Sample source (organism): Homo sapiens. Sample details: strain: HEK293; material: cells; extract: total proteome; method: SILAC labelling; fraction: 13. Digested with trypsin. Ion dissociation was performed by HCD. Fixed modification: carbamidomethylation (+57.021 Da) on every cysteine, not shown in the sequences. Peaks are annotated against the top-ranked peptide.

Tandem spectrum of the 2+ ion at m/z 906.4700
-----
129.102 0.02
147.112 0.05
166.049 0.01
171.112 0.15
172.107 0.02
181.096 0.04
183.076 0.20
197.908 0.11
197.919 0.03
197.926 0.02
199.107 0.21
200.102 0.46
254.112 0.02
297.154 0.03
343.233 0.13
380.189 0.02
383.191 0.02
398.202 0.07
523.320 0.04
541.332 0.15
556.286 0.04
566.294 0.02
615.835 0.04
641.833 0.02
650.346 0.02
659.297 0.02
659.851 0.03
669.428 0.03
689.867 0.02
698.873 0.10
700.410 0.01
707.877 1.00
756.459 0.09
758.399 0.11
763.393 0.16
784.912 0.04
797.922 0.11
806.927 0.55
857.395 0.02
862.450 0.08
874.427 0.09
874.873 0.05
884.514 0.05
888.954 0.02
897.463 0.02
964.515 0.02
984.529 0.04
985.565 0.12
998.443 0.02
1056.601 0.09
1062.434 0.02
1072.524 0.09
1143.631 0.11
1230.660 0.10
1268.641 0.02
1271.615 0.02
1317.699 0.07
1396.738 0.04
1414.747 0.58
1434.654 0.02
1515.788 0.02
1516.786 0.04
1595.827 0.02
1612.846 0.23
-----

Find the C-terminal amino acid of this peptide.
K, lysine.

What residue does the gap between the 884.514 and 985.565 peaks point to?
Spacing 101.051 -> threonine (T), residue mass 101.048.

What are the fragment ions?
147.112 y1, 343.233 y3, 541.332 y5, 669.428 y6, 756.459 y7, 884.514 y8, 985.565 y9, 1056.601 y10, 1143.631 y11, 1230.660 y12, 615.835 y12(2+), 1317.699 y13, 1414.747 y14, 707.877 y14(2+), 1515.788 y15, 758.399 y15(2+), 1612.846 y16, 806.927 y16(2+), 200.102 b2, 297.154 b3, 398.202 b4, 1271.615 b13, 129.102 y1-H2O, 523.320 y5-H2O, 650.346 y13-H2O(2+), 1396.738 y14-H2O, 698.873 y14-H2O(2+), 1595.827 y16-NH3, 797.922 y16-H2O(2+), 862.450 y17-NH3(2+), 183.076 b2-NH3, 380.189 b4-H2O, 172.107 a2, 897.463 p-H2O(2+), 171.112 internal PT-CO, 181.096 internal PT-H2O, 199.107 internal PT, 383.191 internal PTPS

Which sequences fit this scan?
AQPTPSSSATQSKPTPVK (very likely)